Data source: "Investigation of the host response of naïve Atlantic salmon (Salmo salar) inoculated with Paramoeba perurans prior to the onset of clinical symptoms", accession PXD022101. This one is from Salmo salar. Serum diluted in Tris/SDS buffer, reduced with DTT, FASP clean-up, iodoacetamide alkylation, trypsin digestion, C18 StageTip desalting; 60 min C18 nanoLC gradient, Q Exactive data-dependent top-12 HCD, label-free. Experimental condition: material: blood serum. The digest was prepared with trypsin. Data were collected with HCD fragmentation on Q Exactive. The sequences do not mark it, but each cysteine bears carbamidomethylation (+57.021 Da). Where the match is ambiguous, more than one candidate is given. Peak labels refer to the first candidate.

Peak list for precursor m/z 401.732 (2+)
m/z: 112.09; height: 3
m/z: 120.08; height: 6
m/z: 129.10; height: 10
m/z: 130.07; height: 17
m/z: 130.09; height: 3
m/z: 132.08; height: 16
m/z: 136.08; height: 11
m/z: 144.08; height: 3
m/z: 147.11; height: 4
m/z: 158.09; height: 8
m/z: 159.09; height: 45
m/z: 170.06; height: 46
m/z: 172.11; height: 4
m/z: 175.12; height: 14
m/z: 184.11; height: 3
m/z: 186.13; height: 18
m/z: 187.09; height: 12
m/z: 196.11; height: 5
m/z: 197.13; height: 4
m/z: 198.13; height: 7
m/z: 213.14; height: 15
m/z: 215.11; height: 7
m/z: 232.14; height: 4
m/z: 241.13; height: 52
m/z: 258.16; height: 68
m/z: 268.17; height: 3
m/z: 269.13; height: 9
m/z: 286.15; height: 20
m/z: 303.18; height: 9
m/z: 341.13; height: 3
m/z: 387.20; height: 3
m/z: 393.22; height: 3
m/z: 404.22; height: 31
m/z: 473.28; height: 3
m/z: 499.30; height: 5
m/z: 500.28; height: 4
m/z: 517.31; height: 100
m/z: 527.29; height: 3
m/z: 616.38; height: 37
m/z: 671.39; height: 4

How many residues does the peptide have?
It has 7 residues.

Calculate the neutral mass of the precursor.
The value is 801.449 Da, the product of (m/z − 1.00728) and 2.

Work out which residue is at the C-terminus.
Arginine, written R.

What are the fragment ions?
imm R-NH3 at 112.09; y1-NH3 at 158.09; imm W at 159.09; y1 at 175.12; y2-NH3 at 215.11; y2 at 232.14; a2 at 258.16; b2 at 286.15; y3 at 303.18; y4-NH3 at 387.20; precursor-NH3 2+ at 393.22; y4 at 404.22; y5-H2O at 499.30; b4 at 500.28; y5 at 517.31; y6 at 616.38

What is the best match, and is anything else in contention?
WVLTAGR
Probability: 99%

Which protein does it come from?
Haptoglobin (hp, A0A1S3PTD3), residues 82 to 88; number of other genes with the same peptide: 1.

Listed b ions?
b2 and b4.

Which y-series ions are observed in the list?
y1, y2, y3, y4, y5 and y6.